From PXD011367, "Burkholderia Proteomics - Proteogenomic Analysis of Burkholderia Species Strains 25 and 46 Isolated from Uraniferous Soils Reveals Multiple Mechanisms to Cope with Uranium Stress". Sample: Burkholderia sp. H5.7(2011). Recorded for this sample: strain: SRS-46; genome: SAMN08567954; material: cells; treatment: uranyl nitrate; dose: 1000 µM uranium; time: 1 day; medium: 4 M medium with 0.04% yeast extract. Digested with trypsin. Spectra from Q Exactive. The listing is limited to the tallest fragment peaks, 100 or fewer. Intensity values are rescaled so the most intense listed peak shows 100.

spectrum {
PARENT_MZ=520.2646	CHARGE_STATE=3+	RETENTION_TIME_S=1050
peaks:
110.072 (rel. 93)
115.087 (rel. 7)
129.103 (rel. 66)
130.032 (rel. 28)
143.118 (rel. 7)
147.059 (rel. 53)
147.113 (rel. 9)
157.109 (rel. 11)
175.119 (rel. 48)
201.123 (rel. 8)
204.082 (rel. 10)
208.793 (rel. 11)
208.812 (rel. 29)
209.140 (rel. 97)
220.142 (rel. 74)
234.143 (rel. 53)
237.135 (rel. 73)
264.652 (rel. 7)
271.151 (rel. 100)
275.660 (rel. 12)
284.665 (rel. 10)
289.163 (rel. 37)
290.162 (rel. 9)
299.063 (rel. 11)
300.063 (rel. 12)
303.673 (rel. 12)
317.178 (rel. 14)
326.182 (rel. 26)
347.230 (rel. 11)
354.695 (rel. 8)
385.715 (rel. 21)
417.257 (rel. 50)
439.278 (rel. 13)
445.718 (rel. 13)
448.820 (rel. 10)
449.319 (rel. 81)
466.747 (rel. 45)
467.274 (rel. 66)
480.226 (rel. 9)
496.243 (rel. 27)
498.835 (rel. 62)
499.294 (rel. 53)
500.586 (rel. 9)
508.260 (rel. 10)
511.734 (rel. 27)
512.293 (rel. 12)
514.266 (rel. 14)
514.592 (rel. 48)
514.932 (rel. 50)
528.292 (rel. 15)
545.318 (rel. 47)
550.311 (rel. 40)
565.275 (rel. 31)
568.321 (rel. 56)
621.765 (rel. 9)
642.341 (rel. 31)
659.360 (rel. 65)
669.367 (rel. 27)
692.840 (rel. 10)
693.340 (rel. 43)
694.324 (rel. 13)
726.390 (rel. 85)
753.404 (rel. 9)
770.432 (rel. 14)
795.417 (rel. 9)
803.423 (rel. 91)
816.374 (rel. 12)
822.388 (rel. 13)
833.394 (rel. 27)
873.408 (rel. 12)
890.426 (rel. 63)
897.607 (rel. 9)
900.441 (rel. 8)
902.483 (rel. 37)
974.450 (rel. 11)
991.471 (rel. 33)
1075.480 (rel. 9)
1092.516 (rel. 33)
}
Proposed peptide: RNPVTTGC[+71.0371]NQKNR
Conf.: fairly high
PTMs: propionamide on C8
Elemental formula: C61H107N25O21S
Calculated monoisotopic mass: 1557.7794 Da
Bonds covered: 10 of 12
Fragment matches: 175.119: y(1) +R; 289.163: y(2) +N; 417.257: y(3) +K; 545.318: y(4) +Q; 659.360: y(5) +N; 833.394: y(6) +C[+71.0371]; 890.426: y(7) +G; 445.718: y(7)(2+); 991.471: y(8) +T; 496.243: y(8)(2+); 1092.516: y(9) +T; 271.151: b(2) +RN; 467.274: b(4) +PV; 234.143: b(4)(2+); 568.321: b(5) +T; 284.665: b(5)(2+); 669.367: b(6) +T; 726.390: b(7) +G; 900.441: b(8) +C[+71.0371]; 692.840: b(12)(2+); 157.109: y(1)-H2O; 528.292: y(4)-NH3; 264.652: y(4)-NH3(2+); 642.341: y(5)-NH3; 816.374: y(6)-NH3; 873.408: y(7)-NH3; 974.450: y(8)-NH3; 1075.480: y(9)-NH3; 693.340: y(12)-NH3(2+); 550.311: b(5)-H2O; 275.660: b(5)-H2O(2+); 326.182: b(6)-H2O(2+); 354.695: b(7)-H2O(2+); 439.278: a(4); 514.266: precursor-H2O(3+); 514.592: precursor-NH3(3+); 201.123: int VT